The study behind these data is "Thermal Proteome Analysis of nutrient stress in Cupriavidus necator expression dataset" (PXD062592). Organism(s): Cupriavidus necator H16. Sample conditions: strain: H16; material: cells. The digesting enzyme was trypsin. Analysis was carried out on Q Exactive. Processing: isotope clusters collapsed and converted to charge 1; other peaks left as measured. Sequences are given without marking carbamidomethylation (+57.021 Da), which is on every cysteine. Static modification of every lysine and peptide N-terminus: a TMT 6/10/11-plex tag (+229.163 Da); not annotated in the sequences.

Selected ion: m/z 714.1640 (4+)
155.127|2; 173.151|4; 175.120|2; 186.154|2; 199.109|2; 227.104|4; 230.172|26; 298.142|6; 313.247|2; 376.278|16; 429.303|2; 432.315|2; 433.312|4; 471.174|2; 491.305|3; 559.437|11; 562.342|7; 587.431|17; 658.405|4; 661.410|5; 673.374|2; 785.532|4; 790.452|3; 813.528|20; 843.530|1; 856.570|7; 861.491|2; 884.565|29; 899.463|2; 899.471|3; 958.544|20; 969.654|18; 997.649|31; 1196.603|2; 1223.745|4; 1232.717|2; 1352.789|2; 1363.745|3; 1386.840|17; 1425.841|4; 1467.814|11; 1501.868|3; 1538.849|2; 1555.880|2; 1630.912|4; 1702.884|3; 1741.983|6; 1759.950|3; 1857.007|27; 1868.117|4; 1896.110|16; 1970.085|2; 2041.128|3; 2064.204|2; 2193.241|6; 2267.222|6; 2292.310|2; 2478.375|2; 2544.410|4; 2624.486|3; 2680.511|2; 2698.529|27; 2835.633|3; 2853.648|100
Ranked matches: {"KPEALPEEDAKPAEVADK": "near certain"}
Precursor error: -1.3 ppm; Matched intensity: 85%; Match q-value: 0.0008; Taxon: Cupriavidus necator; Measured neutral mass: 2852.627 Da; Stretches of unproven order: P2-E3
Peaks accounted for:
* 199.109 = int(PE-CO)
* 227.104 = int(PE)
* 230.172 = cleaved tag
* 298.142 = int(PEA)
* 376.278 = y1+
* 429.303 = int(AK)
* 471.174 = int(PEED)
* 491.305 = y2+
* 559.437 = a1+
* 562.342 = y3+
* 587.431 = b1+
* 658.405 = y8++
* 661.410 = y4+
* 673.374 = int(EDAK)
* 785.532 = a3+
* 790.452 = y5+
* 813.528 = b3+
* 856.570 = a4+
* 861.491 = y6+
* 884.565 = b4+
* 899.471 = int(PEEDAK)
* 958.544 = y7+
* 969.654 = a5+
* 997.649 = b5+
* 1223.745 = b7+
* 1352.789 = b8+
* 1386.840 = y9+
* 1467.814 = b9+
* 1501.868 = y10+
* 1538.849 = b10+
* 1630.912 = y11+
* 1759.950 = y12+
* 1857.007 = y13+
* 1868.117 = a11+
* 1896.110 = b11+
* 1970.085 = y14+
* 2041.128 = y15+
* 2064.204 = b13+
* 2193.241 = b14+
* 2267.222 = y17+
* 2292.310 = b15+
* 2478.375 = b17+
* 2853.648 = precursor+